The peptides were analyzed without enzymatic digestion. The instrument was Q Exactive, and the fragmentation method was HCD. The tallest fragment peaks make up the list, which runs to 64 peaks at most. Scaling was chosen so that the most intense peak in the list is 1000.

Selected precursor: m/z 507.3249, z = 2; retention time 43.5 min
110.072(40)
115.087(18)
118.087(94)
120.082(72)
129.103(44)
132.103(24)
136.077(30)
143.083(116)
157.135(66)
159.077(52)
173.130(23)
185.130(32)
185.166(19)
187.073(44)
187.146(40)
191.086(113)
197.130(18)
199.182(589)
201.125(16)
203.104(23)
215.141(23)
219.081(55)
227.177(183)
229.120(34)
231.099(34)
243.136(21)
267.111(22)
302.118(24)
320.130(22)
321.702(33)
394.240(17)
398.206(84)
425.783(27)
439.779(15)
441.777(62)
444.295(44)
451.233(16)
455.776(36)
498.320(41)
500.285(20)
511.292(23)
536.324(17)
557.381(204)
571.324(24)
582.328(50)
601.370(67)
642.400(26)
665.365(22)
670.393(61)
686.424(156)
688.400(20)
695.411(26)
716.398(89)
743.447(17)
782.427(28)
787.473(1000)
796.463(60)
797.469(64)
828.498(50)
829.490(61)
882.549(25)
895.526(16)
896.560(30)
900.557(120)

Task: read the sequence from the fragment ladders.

The precursor ion at m/z 507.3249 carries charge 2+, so its neutral mass is 1012.635 Da.

y ions read from the C-terminal end; the starting point is water plus a proton (19.018):
y1 118.087: +99.069 = V
y? 444.295: +326.208 = an unassigned stretch
y? 557.381: +113.086 = L/I
y? 686.424: +129.043 = E
y? 787.473: +101.049 = T
y? 900.557: +113.084 = L/I
Mass difference, last y ion to MH+: 113.09 = L/I

b series, read from the N-terminus, starting from a proton (1.007):
b2 227.177: +226.170 = a gap consistent with L/I + L/I
b? 896.560: +669.383 = an unassigned stretch
Step from the final b ion to the whole peptide (MH+ - H2O): 99.07 = V

Result: LLTEL(326.208 Da)V, incomplete where a mass is shown. Read L as L or I.

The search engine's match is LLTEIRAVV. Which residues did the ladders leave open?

326.208 = RAV (calculated 326.207)
Total: 1012.628 Da calculated, 1012.635 Da from the precursor.

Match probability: 99%
Peaks accounted for: y7 at 787.473 | a2 at 199.182 | y5 at 557.381 | b2 at 227.177 | y6 at 686.424 | y8 at 900.557 | y1 at 118.087 | y8-H2O^2+ at 441.777 | y4 at 444.295 | parent-H2O^2+ at 498.320 | int. LT-CO at 187.146 | int. TE at 231.099 | b8 at 896.560 | y8-H2O at 882.549 | int. TE-CO at 203.104 | int. LT at 215.141 | int. EI at 243.136 | int. TEIR at 500.285 | int. LT-H2O at 197.130 | y7^2+ at 394.240 | b8-H2O^2+ at 439.779